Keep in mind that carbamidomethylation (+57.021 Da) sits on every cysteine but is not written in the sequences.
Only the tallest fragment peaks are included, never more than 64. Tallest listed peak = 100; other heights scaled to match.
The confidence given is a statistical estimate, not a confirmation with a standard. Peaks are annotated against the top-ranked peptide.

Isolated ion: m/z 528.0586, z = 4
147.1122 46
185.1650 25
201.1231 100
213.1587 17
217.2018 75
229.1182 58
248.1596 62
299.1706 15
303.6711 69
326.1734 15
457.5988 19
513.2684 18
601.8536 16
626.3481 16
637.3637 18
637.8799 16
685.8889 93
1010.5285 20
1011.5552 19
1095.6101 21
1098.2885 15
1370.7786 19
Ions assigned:
  147.1122 y1 +K
  248.1596 y2 +T
  601.8536 y11++
  637.3637 y12++ +A
  1370.7786 y13 +P
  685.8889 y13++
  457.5988 y13+++
  229.1182 b2 +DI
  626.3481 b7
  1095.6101 b12
  201.1231 a2
  185.1650 int. IV-CO
  213.1587 int. IV
  299.1706 int. IAGG
Rank 1: DIVIAGGIPATSRPVLMGITK (confidence 0.90)
Mass error: +1.2 ppm; Bond coverage: 8 of 20; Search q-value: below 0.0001; Protein match: DNA-directed RNA polymerase subunit beta' (rpoC, Q8DS47); Residues: 1108-1128

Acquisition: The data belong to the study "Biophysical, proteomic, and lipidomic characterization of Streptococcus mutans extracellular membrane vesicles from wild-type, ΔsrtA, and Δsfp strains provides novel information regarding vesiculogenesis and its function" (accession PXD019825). Source organism: Streptococcus mutans serotype C. Sample details: material: cytoplasmic membrane; medium: Terleckyj defined medium; genotype: wild type. enzyme=trypsin. The data come from Q Exactive HF.